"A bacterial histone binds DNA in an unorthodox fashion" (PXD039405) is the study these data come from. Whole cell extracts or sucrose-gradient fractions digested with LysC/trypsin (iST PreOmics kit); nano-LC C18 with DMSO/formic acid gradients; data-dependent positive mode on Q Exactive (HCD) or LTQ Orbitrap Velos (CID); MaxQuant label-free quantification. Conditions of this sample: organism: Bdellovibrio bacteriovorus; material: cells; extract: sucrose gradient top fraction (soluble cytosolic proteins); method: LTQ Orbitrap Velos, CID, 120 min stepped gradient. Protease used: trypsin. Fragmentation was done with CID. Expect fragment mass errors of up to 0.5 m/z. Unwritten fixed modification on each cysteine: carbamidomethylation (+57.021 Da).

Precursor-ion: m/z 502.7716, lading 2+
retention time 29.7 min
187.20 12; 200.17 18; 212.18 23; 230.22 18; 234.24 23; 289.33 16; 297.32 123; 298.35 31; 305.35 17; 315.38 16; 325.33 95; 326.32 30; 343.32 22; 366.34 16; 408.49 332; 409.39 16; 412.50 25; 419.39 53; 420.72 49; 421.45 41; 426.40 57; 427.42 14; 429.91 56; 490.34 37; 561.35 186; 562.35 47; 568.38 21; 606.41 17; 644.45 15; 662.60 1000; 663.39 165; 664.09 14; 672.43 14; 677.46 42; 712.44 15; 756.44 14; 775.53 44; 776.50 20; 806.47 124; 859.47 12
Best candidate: AGTITAANASK 99%
PTMs: none | Elemental formula: C41H73N13O16 | Theoretical neutral mass: 1003.5298 Da | Explained intensity: 57% | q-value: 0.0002 | Residues whose order the peaks leave open: A1-T3, N8-A9, S10-K11
Assignments: b3-H2O (212.18) | y2 (234.24) | b4-H2O (325.33) | b4 (343.32) | y4 (419.39) | b5-H2O (426.40) | b5-H2O M+1 (427.42) | y5 (490.34) | y6 (561.35) | y6 M+1 (562.35) | b7-H2O (568.38) | y7 (662.60) | y8 (775.53) | y8 M+1 (776.50)